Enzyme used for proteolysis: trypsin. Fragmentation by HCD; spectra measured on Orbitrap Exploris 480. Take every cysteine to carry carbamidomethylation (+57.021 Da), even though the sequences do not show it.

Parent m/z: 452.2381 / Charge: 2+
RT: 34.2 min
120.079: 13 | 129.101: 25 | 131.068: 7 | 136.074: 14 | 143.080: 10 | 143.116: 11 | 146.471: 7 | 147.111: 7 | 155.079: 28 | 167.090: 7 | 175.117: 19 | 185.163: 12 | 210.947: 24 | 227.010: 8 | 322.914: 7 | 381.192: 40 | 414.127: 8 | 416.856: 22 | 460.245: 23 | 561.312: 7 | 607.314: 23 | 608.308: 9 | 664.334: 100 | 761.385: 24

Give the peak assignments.
y6 664.334, y7 2+ 381.192, internal PG 155.079, y7 761.385, y4 460.245, y5 607.314, y1 175.117, Imm-F 120.079, b2 143.080

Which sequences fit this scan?
1. AAPGFGLDR | confident, 99%